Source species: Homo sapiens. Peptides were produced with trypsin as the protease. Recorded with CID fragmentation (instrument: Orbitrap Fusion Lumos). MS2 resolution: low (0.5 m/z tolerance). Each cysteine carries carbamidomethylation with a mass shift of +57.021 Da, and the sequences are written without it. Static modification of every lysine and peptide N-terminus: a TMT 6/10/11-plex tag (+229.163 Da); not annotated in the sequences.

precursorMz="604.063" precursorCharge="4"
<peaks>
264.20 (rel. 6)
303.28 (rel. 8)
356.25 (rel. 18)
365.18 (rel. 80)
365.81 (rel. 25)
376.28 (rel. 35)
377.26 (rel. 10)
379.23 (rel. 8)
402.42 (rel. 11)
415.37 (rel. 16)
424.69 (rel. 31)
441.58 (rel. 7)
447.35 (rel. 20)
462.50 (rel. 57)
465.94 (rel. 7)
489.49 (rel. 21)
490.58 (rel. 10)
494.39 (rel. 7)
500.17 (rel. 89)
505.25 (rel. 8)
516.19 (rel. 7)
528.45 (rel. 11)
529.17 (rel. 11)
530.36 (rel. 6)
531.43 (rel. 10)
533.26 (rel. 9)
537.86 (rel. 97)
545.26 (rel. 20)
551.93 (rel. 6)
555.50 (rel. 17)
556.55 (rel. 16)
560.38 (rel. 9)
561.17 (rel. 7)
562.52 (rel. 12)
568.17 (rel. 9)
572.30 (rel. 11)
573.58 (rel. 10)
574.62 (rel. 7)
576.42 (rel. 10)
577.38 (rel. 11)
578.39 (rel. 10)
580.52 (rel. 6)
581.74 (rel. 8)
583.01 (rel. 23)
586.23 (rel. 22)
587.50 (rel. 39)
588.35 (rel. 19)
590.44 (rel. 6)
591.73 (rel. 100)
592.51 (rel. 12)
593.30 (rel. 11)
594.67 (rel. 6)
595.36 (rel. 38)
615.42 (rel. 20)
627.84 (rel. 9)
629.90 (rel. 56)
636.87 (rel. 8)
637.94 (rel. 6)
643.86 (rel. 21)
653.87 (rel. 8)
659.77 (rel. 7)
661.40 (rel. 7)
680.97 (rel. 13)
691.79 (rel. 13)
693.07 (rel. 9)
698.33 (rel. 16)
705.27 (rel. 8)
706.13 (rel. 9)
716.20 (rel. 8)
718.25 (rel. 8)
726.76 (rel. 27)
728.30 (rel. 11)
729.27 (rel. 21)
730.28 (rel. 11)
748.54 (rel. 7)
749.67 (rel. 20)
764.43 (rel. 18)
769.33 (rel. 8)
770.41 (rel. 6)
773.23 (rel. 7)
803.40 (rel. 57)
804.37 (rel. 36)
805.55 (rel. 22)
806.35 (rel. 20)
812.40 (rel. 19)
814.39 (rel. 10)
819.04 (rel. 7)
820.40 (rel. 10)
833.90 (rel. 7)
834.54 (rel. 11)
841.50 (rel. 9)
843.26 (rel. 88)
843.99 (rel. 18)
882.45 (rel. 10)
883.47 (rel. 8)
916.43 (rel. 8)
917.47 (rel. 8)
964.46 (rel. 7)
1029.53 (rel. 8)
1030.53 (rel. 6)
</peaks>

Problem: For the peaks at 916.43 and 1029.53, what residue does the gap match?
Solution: Difference 113.10, in line with leucine or isoleucine (L/I) (residue mass 113.08).

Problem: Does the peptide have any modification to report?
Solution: No, nothing to report.

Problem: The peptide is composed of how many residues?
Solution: Number of residues: 19.

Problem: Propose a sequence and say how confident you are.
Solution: CHSDPPNPHLIIPTPEGFR 0.98

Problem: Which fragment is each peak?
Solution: b2++ 264.20, b4++ 365.18, y3 379.23, b9+++ 424.69, b6++ or b10+++ 462.50, b11+++ 500.17, b12+++ 537.86, a3 586.23, y17+++ 629.90, b10++ 693.07, b4 729.27, b4 isotope 730.28, b11++ 749.67, y7 803.40, y7 isotope 804.37, y15++ 843.26, y8 916.43, y9 1029.53, y9 isotope 1030.53

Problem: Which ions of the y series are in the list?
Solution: y3, y7, y8, y9, y15 and y17.

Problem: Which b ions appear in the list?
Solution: b2, b4, b9, b10, b11 and b12.

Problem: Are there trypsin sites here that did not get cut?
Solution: No missed cleavages.